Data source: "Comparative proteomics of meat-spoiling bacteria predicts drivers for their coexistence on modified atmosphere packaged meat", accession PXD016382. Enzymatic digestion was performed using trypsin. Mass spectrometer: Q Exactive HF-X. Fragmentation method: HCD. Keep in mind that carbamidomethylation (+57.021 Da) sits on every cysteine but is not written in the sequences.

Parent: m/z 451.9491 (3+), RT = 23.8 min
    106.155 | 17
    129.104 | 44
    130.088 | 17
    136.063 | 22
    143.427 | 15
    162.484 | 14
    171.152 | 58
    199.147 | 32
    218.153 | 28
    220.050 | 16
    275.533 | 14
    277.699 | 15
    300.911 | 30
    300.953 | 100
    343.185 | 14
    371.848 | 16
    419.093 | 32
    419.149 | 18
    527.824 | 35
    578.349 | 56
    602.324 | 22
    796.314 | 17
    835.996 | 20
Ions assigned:
y_2 218.153
y_6 602.324
y_10++ 527.824
y_11++ 578.349
b_2 199.147
y_1-H2O 129.104
y_1-NH3 130.088
a_2 171.152
Ranking:
#1 VVTPVKKPATN(deam)AK	85%
#2 another sequence or form	15%
Formula: C61H108N16O18
Monoisotopic mass: 1352.8028 Da
Error: +16.8 ppm
Share of listed intensity explained: 45%
Backbone bonds with an ion: 4 of 12
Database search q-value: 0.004
Order taken from the database: P4-K7, P8-N11, A12-K13